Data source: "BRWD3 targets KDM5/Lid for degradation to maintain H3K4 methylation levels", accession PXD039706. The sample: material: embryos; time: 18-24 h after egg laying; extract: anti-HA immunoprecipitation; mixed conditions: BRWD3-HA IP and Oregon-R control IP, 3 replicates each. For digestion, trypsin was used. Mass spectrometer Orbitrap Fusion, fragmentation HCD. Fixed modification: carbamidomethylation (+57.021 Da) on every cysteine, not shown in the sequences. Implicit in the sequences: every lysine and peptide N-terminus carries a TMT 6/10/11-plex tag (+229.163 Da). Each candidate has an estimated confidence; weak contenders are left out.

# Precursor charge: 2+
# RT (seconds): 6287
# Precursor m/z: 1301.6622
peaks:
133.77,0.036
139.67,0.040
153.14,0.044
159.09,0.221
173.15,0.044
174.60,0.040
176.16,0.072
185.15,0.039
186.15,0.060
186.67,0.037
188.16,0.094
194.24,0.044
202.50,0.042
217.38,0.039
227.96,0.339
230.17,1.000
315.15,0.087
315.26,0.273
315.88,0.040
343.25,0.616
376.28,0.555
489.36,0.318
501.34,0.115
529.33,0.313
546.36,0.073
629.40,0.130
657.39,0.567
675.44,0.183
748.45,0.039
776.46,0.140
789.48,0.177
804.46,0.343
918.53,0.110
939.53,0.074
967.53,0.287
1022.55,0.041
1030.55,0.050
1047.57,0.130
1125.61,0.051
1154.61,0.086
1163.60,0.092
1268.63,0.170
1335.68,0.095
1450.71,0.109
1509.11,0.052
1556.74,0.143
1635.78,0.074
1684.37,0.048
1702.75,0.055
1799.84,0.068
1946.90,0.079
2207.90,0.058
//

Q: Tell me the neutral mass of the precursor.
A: The neutral mass is 2601.310 Da, from (m/z − 1.00728) × 2.

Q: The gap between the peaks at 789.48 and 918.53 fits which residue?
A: gap=129.05; residue=glutamate (E); residue mass=129.04

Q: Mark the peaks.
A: y(1) (376.28); y(2) (489.36); y(3) (675.44); y(4) (789.48); y(5) (918.53); y(6) (1047.57); y(11) (1635.78); b(1) (343.25); b(2) (529.33); b(3) (657.39); b(4) (804.46); b(5) (967.53); b(7) (1268.63); a(1) (315.26); a(2) (501.34); a(3) (629.40); a(4) (776.46); a(5) (939.53); internal-WQ (315.15); Imm-W (159.09); tag ion (230.17)

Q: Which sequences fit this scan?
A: LWQFYWDTADEENWIK, 90%

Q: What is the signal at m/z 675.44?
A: It is y(3) at m/z 675.44: the last 3 residues (WIK), charge 1+.